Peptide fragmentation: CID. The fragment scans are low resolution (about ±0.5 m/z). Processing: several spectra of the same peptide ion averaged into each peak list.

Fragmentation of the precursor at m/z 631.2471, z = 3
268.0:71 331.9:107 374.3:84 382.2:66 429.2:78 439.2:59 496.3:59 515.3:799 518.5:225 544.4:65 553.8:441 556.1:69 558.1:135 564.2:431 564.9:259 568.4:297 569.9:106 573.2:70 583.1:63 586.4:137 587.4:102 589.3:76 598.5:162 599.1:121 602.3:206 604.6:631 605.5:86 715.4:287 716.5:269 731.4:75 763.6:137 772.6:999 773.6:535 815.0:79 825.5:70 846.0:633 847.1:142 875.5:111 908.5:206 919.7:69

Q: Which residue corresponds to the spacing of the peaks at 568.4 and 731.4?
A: Peak-to-peak difference 163.0; matches tyrosine (Y), residue mass 163.1.

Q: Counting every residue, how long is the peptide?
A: It has 16 residues.

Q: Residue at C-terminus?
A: R (arginine).

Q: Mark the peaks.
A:
* 374.3 = y3 +QAR
* 568.4 = y5 +GH
* 731.4 = y6 +Y
* 875.5 = y8 +GS
* 518.5 = y9++ +C[Carbamidomethyl]
* 553.8 = y10++ +A
* 715.4 = y12++ +C[Carbamidomethyl]Y
* 772.6 = y13++ +N
* 515.3 = y13+++
* 846.0 = y14++ +M[Oxidation]
* 564.2 = y14+++
* 602.3 = y15+++ +N
* 815.0 = b14-H2O++

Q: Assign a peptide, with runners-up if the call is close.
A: SNM[Oxidation]NC[Carbamidomethyl]YAC[Carbamidomethyl]GSYGHQAR
Confidence in the match: very strong, 99%

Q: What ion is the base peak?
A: m/z: 772.6 | Ion: y13++ | Description: the last 13 residues (NCYACGSYGHQAR), charge 2+

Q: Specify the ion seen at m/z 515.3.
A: Assignment for m/z 515.3: y13+++, i.e. the last 13 residues (NCYACGSYGHQAR), charge 3+.